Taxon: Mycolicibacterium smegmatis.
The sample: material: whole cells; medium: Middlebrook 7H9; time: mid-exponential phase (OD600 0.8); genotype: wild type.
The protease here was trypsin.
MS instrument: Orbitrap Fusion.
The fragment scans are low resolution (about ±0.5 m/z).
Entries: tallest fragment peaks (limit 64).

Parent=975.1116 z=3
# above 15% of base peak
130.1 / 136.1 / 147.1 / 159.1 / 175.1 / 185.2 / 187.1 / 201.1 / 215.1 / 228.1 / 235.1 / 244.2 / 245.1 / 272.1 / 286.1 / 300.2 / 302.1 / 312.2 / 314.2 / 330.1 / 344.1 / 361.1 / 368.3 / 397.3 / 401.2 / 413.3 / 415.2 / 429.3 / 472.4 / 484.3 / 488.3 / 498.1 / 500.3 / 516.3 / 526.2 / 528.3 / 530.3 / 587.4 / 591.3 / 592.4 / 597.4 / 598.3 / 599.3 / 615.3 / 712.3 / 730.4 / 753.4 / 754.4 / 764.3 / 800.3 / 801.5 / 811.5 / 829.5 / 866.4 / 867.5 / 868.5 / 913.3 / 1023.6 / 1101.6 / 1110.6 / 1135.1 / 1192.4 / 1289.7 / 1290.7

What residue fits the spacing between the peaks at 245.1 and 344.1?
It works out to 99.0, which fits valine (V) (residue mass 99.1).

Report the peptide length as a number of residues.
Its length is 24 residues.

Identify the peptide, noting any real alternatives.
EDVALQPHFEDVQSHYDLSDEFFR
How sure: secure

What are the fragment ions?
{"753.4": "b7", "245.1": "b2", "344.1": "b3", "136.1": "imm Y", "754.4": "b7 M+1", "415.2": "b4", "175.1": "y1", "528.3": "b5", "913.3": "y7", "800.3": "y6"}

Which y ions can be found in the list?
y1, y6 and y7.

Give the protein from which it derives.
Mycolic acid synthase (mmaA2, I7G9W3), residues 7 to 30.

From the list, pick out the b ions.
b2, b3, b4, b5 and b7.